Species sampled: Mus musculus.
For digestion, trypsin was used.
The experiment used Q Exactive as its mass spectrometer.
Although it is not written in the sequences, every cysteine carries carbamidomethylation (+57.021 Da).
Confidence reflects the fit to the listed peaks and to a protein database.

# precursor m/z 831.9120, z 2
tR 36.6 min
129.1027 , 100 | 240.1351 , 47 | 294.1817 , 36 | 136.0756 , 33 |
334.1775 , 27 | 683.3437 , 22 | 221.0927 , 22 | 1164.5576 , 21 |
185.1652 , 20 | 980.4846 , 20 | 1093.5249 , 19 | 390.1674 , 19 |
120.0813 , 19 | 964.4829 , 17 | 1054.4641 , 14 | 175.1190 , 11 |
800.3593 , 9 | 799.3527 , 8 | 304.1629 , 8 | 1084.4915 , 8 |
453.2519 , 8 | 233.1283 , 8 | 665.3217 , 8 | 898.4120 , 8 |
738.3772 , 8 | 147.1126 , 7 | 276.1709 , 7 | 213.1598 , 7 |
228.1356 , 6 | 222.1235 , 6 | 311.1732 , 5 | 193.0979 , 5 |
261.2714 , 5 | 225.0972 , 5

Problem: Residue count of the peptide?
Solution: 13 residues in total.

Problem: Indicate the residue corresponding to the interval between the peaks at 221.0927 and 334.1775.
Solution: Peak-to-peak difference 113.0848; matches leucine or isoleucine (L/I), residue mass 113.0841.

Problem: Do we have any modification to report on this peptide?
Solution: No, there is none to report.

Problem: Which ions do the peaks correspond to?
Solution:
- 120.0813: imm(F)
- 136.0756: imm(Y)
- 193.0979: a2
- 221.0927: b2
- 276.1709: y2-H2O
- 294.1817: y2
- 334.1775: b3
- 390.1674: PYE internal
- 665.3217: y10²⁺
- 683.3437: y5
- 738.3772: b6
- 980.4846: b8
- 1054.4641: y8
- 1164.5576: y9-H2O

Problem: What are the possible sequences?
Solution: YGLFKEQNPYEKF, high

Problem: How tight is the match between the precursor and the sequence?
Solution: +0.3 ppm, based on a calculated m/z of 831.9118.